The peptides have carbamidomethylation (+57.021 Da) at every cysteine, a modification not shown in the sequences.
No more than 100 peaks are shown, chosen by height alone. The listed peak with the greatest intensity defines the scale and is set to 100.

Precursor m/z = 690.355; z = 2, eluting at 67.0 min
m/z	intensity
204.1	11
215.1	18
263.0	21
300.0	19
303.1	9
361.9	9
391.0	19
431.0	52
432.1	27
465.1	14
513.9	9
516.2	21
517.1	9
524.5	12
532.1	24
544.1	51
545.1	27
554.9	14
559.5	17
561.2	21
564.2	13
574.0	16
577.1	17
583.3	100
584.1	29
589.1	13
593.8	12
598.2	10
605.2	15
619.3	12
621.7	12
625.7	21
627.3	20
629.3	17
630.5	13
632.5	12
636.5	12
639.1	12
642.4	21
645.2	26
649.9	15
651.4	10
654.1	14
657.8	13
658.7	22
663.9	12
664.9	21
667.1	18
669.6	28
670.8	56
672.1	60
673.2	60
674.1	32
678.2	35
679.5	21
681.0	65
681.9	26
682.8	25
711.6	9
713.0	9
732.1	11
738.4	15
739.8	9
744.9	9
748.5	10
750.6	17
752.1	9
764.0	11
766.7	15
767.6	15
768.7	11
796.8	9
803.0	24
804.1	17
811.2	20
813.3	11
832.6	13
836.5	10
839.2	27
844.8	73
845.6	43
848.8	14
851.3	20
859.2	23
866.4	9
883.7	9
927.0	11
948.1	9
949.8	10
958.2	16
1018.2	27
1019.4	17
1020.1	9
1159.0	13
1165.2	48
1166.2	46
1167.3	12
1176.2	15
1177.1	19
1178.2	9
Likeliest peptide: TIFSQLEEEVGK (strong, 90%)
Intensity explained: 21%; Bond coverage: 5 of 11; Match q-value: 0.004; Precursor neutral mass: 1378.695 Da; Residues whose order the peaks leave open: T1-I2, S4-Q5, L6-E8, E9-V10, G11-K12
Fragment annotation: 361.9 -> b3 | 431.0 -> b4-H2O | 577.1 -> b5 | 583.3 -> y10 2+ | 672.1 -> b6-H2O | 681.0 -> parent-H2O 2+ | 803.0 -> y7 | 948.1 -> b8 | 1018.2 -> y9 | 1019.4 -> y9 isotope | 1165.2 -> y10 | 1176.2 -> b10

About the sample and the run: The protease used was trypsin. Spectra were acquired by CID fragmentation. The fragment scans are low resolution (about ±0.5 m/z).